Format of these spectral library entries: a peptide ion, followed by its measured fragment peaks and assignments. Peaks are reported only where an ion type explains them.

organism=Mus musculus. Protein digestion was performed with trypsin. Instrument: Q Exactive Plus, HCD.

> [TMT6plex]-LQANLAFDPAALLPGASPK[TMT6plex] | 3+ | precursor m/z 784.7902
(120.0806, 319) imm F
(141.1017, 259) int(PA-28)
(155.0810, 222) int(PG)
(169.0966, 567) int(PA)
(185.0914, 125) int(SP)
(213.0861, 108) int(DP)
(226.1178, 151) int(PGA)
(230.1694, 823) whole tag
(240.1333, 459) int(PAA)
(284.1229, 278) int(DPA)
(334.1382, 104) int(AFD)
(343.2528, 108) b1
(355.1602, 93) int(DPAA)
(376.2742, 385) y1
(393.2382, 221) y6^2
(471.3115, 124) b2
(473.3268, 1000) y2
(542.3481, 121) b3
(560.3588, 229) y3
(631.3962, 98) y4
(656.3900, 374) b4
(688.4164, 195) y5
(767.4576, 872) y6-18
(769.4734, 326) b5
(840.5107, 454) b6
(987.5773, 269) b7
(1102.6046, 776) b8
ID confidence: 99%

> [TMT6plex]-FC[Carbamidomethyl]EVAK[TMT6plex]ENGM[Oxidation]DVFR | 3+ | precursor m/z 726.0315
(120.0804, 110) imm F
(158.0916, 71) y1-17
(175.1181, 322) y1
(230.1690, 438) whole tag
(305.1591, 80) y2-17
(322.1856, 36) y2
(349.2418, 55) a1
(377.2365, 86) b1
(421.2535, 308) y3
(536.2798, 36) y4
(537.2657, 45) b2
(597.3385, 66) b6^2
(638.3133, 34) a3
(661.8587, 50) b7^2
(666.3082, 102) b3
(704.6990, 648) precursor-64^3
(705.0333, 1000) precursor-64^3 iso1
(737.3807, 32) a4
(747.3900, 35) b9^2
(765.3754, 50) b4
(790.3792, 39) y7-64
(836.4112, 38) b5
ID confidence: 99%

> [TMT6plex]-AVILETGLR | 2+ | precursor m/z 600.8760
(143.1171, 75) int(GL-28)
(158.0915, 191) y1-17
(171.1118, 70) int(GL)
(175.1180, 668) y1
(230.1689, 1000) whole tag
(271.1750, 102) y2-17
(273.2106, 225) a1
(301.2055, 447) b1
(328.1960, 93) y3-17
(372.2782, 88) a2
(400.2734, 434) b2
(429.2423, 88) y4-17
(446.2698, 401) y4
(513.3569, 465) b3
(575.3143, 73) y5
(626.4401, 353) b4
(688.3951, 112) y6
(755.4819, 236) b5
(801.4783, 126) y7
(856.5289, 68) b6
(900.5444, 128) y8
(913.5502, 146) b7
ID confidence: 99%

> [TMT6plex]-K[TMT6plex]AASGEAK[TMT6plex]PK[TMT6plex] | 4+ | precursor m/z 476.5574
(102.0549, 135) imm E
(230.1689, 1000) whole tag
(365.2542, 145) b3^2
(376.2737, 292) y1
(451.3102, 119) y4^2
(473.3268, 652) y2
(501.8007, 191) b6^2
(587.8577, 131) y7^2
(623.3802, 145) y8^2
(658.8965, 110) y9^2
ID confidence: 99%

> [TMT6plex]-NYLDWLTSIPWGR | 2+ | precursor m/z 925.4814
(136.0752, 415) imm Y
(159.0910, 323) imm W
(175.1183, 212) y1
(230.1693, 1000) whole tag
(344.2115, 226) b1
(479.2789, 97) a2
(498.2425, 103) y4-17
(507.2738, 119) b2
(515.2704, 188) y4
(620.3580, 71) b3
(735.3843, 341) b4
(921.4641, 101) b5
(1115.5941, 147) y9
ID confidence: 90%